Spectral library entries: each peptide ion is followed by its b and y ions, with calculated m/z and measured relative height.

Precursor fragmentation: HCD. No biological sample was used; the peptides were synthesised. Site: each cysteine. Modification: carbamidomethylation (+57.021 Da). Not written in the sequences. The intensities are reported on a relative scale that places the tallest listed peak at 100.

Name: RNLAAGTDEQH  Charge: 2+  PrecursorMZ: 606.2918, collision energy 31
mz 156.077, y 100.0, label y1;
mz 271.151, y 2.0, label b2;
mz 284.135, y 8.0, label y2;
mz 384.235, y 3.0, label b3;
mz 400.206, y 1.0, label b8^2;
mz 413.178, y 6.0, label y3;
mz 455.272, y 9.0, label b4;
mz 464.728, y 3.0, label b9^2;
mz 526.310, y 11.0, label b5;
mz 528.205, y 3.0, label y4;
mz 684.379, y 6.0, label b7;
mz 686.274, y 3.0, label y6;
mz 757.311, y 4.0, label y7;
mz 799.406, y 41.0, label b8;
mz 828.348, y 1.0, label y8;
mz 928.448, y 45.0, label b9;
mz 1055.475, y 2.0, label y10;
mz 1056.507, y 70.0, label b10

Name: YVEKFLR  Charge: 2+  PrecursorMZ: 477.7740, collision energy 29
mz 175.119, y 9.0, label y1;
mz 263.139, y 22.0, label b2;
mz 282.187, y 3.0, label y4^2;
mz 288.203, y 5.0, label y2;
mz 346.708, y 7.0, label y5^2;
mz 392.182, y 3.0, label b3;
mz 396.242, y 22.0, label y6^2;
mz 435.271, y 21.0, label y3;
mz 563.366, y 32.0, label y4;
mz 667.345, y 1.0, label b5;
mz 692.409, y 100.0, label y5;
mz 791.477, y 16.0, label y6

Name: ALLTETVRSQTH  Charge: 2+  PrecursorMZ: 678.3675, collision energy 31
mz 156.077, y 94.0, label y1;
mz 185.128, y 85.0, label b2;
mz 257.124, y 31.0, label y2;
mz 298.213, y 28.0, label b3;
mz 385.183, y 2.0, label y3;
mz 399.260, y 13.0, label b4;
mz 414.720, y 3.0, label y7^2;
mz 472.215, y 10.0, label y4;
mz 479.241, y 8.0, label y8^2;
mz 528.303, y 3.0, label b5;
mz 529.765, y 53.0, label y9^2;
mz 586.307, y 100.0, label y10^2;
mz 600.833, y 2.0, label b11^2;
mz 628.316, y 20.0, label y5;
mz 642.849, y 20.0, label y11^2;
mz 727.385, y 18.0, label y6;
mz 828.432, y 46.0, label y7;
mz 884.520, y 8.0, label b8;
mz 957.475, y 49.0, label y8;
mz 971.552, y 3.0, label b9;
mz 1058.522, y 91.0, label y9;
mz 1099.611, y 17.0, label b10;
mz 1171.607, y 35.0, label y10;
mz 1200.658, y 34.0, label b11

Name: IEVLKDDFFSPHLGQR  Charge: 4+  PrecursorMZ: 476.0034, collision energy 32
mz 175.119, y 32.0, label y1;
mz 243.134, y 56.0, label b2;
mz 303.178, y 5.0, label y2;
mz 305.675, y 43.0, label y5^2;
mz 342.202, y 6.0, label b3;
mz 354.201, y 87.0, label y6^2;
mz 360.199, y 66.0, label y3;
mz 397.717, y 20.0, label y7^2;
mz 471.251, y 15.0, label y8^2;
mz 473.283, y 74.0, label y4;
mz 482.909, y 49.0, label y12^3;
mz 520.604, y 40.0, label y13^3;
mz 544.785, y 29.0, label y9^2;
mz 553.626, y 20.0, label y14^3;
mz 596.641, y 45.0, label y15^3;
mz 602.299, y 15.0, label y10^2;
mz 610.342, y 30.0, label y5;
mz 659.812, y 55.0, label y11^2;
mz 707.395, y 100.0, label y6;
mz 714.862, y 7.0, label b12^2;
mz 723.860, y 82.0, label y12^2;
mz 780.402, y 32.0, label y13^2;
mz 794.427, y 54.0, label y7;
mz 813.435, y 6.0, label b7;
mz 941.495, y 21.0, label y8;
mz 1088.564, y 8.0, label y9;
mz 1203.591, y 5.0, label y10

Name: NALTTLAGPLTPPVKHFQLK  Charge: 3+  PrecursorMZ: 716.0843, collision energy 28
mz 147.113, y 3.0, label y1;
mz 186.087, y 36.0, label b2;
mz 260.197, y 2.0, label y2;
mz 268.166, y 5.0, label y4^2;
mz 299.171, y 53.0, label b3;
mz 400.219, y 11.0, label b4;
mz 535.324, y 6.0, label y4;
mz 547.329, y 24.0, label y9^2;
mz 597.853, y 8.0, label y10^2;
mz 614.351, y 5.0, label b6;
mz 654.395, y 2.0, label y11^2;
mz 672.383, y 6.0, label y5;
mz 685.388, y 2.0, label b7;
mz 702.922, y 23.0, label y12^2;
mz 731.432, y 65.0, label y13^2;
mz 766.951, y 67.0, label y14^2;
mz 823.493, y 33.0, label y15^2;
mz 874.017, y 52.0, label y16^2;
mz 924.541, y 100.0, label y17^2;
mz 981.083, y 34.0, label y18^2;
mz 996.599, y 2.0, label y8;
mz 1093.652, y 54.0, label y9;
mz 1194.699, y 8.0, label y10;
mz 1404.836, y 3.0, label y12;
mz 1461.858, y 5.0, label y13

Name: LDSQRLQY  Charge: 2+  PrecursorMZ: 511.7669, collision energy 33
mz 182.081, y 28.0, label y1;
mz 229.118, y 33.0, label b2;
mz 300.659, y 1.0, label b5^2;
mz 310.140, y 3.0, label y2;
mz 316.150, y 2.0, label b3;
mz 357.201, y 2.0, label b6^2;
mz 421.230, y 3.0, label b7^2;
mz 579.325, y 14.0, label y4;
mz 600.310, y 18.0, label b5;
mz 707.383, y 12.0, label y5;
mz 713.394, y 12.0, label b6;
mz 794.416, y 100.0, label y6;
mz 841.453, y 14.0, label b7;
mz 909.442, y 75.0, label y7

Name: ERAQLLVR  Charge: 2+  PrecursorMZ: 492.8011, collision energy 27
mz 175.119, y 39.0, label y1;
mz 274.187, y 6.0, label y2;
mz 286.151, y 7.0, label b2;
mz 350.229, y 2.0, label y6^2;
mz 356.211, y 4.0, label b6^2;
mz 387.271, y 11.0, label y3;
mz 428.280, y 100.0, label y7^2;
mz 500.355, y 11.0, label y4;
mz 598.331, y 8.0, label b5;
mz 628.414, y 5.0, label y5;
mz 699.451, y 23.0, label y6;
mz 711.415, y 20.0, label b6;
mz 810.483, y 31.0, label b7

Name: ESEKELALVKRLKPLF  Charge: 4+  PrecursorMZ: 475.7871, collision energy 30
mz 166.086, y 33.0, label y1;
mz 217.082, y 2.0, label b2;
mz 279.170, y 2.0, label y2;
mz 334.227, y 2.0, label y8^3;
mz 371.922, y 12.0, label y9^3;
mz 376.223, y 16.0, label y3;
mz 395.601, y 11.0, label y10^3;
mz 433.295, y 5.0, label y11^3;
mz 451.303, y 12.0, label y7^2;
mz 500.837, y 46.0, label y8^2;
mz 504.318, y 1.0, label y4;
mz 519.008, y 9.0, label y13^3;
mz 557.379, y 94.0, label y9^2;
mz 562.022, y 3.0, label y14^3;
mz 579.021, y 7.0, label b15^3;
mz 591.033, y 15.0, label y15^3;
mz 592.898, y 100.0, label y10^2;
mz 603.262, y 3.0, label b5;
mz 649.440, y 13.0, label y11^2;
mz 713.961, y 6.0, label y12^2;
mz 716.346, y 2.0, label b6;
mz 773.503, y 1.0, label y6;
mz 778.008, y 1.0, label y13^2;
mz 787.383, y 2.0, label b7;
mz 901.598, y 3.0, label y7;
mz 1000.667, y 2.0, label y8

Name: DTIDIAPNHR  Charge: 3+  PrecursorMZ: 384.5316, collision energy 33
mz 175.119, y 52.0, label y1;
mz 217.082, y 11.0, label b2;
mz 262.140, y 34.0, label y4^2;
mz 297.659, y 16.0, label y5^2;
mz 312.178, y 9.0, label y2;
mz 426.221, y 17.0, label y3;
mz 523.274, y 100.0, label y4;
mz 594.311, y 61.0, label y5;
mz 707.395, y 15.0, label y6;
mz 822.422, y 18.0, label y7

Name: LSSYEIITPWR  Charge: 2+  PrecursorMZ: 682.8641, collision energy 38
mz 175.119, y 45.0, label y1;
mz 201.123, y 25.0, label b2;
mz 288.155, y 5.0, label b3;
mz 361.198, y 5.0, label y2;
mz 451.219, y 1.0, label b4;
mz 458.251, y 73.0, label y3;
mz 559.299, y 76.0, label y4;
mz 580.261, y 8.0, label b5;
mz 672.383, y 100.0, label y5;
mz 693.345, y 1.0, label b6;
mz 785.467, y 87.0, label y6;
mz 914.509, y 67.0, label y7;
mz 1077.573, y 21.0, label y8;
mz 1164.605, y 31.0, label y9;
mz 1251.637, y 21.0, label y10